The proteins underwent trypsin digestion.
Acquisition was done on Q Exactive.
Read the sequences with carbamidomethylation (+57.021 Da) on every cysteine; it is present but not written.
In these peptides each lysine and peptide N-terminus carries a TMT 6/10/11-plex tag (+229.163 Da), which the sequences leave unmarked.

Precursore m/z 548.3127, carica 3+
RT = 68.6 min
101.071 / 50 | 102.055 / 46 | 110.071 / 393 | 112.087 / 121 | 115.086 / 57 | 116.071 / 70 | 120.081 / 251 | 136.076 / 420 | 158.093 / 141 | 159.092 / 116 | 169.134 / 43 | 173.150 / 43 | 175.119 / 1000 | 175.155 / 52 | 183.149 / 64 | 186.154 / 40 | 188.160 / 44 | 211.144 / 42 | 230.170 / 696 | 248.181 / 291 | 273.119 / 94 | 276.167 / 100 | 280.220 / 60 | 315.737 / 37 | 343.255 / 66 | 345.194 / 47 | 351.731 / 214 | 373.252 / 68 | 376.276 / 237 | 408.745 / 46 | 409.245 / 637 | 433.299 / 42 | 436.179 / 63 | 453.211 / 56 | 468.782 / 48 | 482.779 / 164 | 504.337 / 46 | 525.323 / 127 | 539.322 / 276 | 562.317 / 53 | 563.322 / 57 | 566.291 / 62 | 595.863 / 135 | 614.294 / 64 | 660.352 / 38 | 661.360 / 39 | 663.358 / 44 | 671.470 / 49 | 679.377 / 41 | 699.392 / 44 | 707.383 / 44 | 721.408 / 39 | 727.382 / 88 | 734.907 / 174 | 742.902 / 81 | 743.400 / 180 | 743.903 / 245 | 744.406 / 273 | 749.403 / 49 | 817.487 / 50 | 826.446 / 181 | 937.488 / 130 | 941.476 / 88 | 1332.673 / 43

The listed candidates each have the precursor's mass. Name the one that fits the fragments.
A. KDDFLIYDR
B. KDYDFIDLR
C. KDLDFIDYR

Answer: A
Matched ions (b and y): 13 for A, 4 for B and 8 for C.

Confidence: almost certain, 99%
Labelled peaks:
112.087: imm. R-NH3
120.081: imm. F
136.076: imm. Y
158.093: y1-NH3
175.119: y1
230.170: tag ion
273.119: y2-NH3
351.731: b2^2+
409.245: b3^2+
436.179: y3-NH3
453.211: y3
482.779: b4^2+
539.322: b5^2+
566.291: y4
595.863: b6^2+
661.360: y5-H2O
679.377: y5
734.907: b8^2+
817.487: b3
826.446: y6
941.476: y7